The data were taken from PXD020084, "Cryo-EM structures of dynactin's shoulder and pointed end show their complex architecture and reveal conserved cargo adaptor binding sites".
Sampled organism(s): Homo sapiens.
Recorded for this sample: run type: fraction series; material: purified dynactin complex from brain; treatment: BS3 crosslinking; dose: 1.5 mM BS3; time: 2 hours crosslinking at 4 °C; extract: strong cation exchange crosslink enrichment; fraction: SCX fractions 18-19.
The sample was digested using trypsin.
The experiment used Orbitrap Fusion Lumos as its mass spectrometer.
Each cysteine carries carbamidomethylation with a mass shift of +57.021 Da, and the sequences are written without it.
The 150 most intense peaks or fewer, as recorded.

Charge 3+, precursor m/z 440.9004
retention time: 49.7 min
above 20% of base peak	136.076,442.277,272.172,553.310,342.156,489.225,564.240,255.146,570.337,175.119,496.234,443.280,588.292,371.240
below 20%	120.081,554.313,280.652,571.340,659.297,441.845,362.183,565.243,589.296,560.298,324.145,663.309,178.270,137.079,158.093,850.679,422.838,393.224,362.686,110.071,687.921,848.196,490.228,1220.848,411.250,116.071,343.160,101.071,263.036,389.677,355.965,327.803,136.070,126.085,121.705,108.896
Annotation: imm Q at 101.07; imm H at 110.07; imm F at 120.08; imm Y at 136.08; imm Y+i at 137.08; y1-NH3 at 158.09; y1 at 175.12; y2-NH3 at 255.15; y2 at 272.17; b3-H2O at 324.15; b3 at 342.16; b3+i at 343.16; y3 at 371.24; b4 at 489.23; b4+i at 490.23; y5-NH3 at 553.31; y5-NH3+i at 554.31; a5 at 560.30; y5 at 570.34; y5+i at 571.34; b5 at 588.29; b5+i at 589.30
Putative IDs:
#1 GFHFVYQAVPR (99%)
Formula: C64H89N17O14
Theoretical neutral mass: 1319.6775 Da
Precursor error: +1.4 ppm
Share of listed intensity explained: 60%